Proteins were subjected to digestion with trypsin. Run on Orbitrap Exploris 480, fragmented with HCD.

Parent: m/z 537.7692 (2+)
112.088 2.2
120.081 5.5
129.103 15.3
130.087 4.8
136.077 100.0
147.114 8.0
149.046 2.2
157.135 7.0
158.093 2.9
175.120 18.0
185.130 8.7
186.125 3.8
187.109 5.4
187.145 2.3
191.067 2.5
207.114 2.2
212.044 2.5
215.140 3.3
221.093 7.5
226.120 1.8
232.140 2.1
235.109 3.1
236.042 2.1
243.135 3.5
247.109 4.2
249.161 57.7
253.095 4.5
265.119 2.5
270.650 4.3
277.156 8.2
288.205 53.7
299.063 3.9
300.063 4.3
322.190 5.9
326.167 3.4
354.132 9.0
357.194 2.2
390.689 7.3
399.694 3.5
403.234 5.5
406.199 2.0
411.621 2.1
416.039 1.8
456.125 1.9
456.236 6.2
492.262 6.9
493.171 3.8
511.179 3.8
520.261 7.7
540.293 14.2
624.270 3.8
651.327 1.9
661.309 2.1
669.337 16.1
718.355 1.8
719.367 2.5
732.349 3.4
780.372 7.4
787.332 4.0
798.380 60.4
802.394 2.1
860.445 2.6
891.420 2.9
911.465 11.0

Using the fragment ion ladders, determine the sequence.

A precursor at m/z 537.7692 with charge 2+ means a neutral mass of 1073.524 Da.

y ions in order from the C-terminus, measured from water plus a proton (19.018):
y1 175.120: +156.102 = R
y2 288.205: +113.085 = L/I
y3 403.234: +115.029 = D
y4 540.293: +137.059 = H
y5 669.337: +129.044 = E
y6 798.380: +129.043 = E
y7 911.465: +113.085 = L/I
From the last y ion to the whole peptide (MH+): 163.07 = Y

The b ions, taken from the N-terminus, build up from a proton (1.007):
b2 277.156: +276.149 = a gap consistent with L/I + Y
b3 406.199: +129.043 = E
b ion 787.332: +381.133 = residues not identified by this step
Gap between the last b ion and the whole peptide (MH+, less water): 269.19 = a gap consistent with L/I + R

For the matched peptide, YIEEHDIR, the calculated mass is 1073.514 Da. The mass differences alone cannot distinguish L from I.

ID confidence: 99%
Annotated peaks: 112.088 [imm R-NH3], 136.077 [imm Y], 158.093 [y1-NH3], 175.120 [y1], 215.140 [IE-CO internal], 243.135 [IE internal], 249.161 [a2], 253.095 [HD internal], 270.650 [y4^2+], 277.156 [b2], 288.205 [y2], 326.167 [y5-H2O^2+], 390.689 [y6-H2O^2+], 399.694 [y6^2+], 403.234 [y3], 406.199 [b3], 456.236 [y7^2+], 511.179 [EEHD internal], 540.293 [y4], 651.327 [y5-H2O], 669.337 [y5], 780.372 [y6-H2O], 787.332 [b6], 798.380 [y6], 911.465 [y7]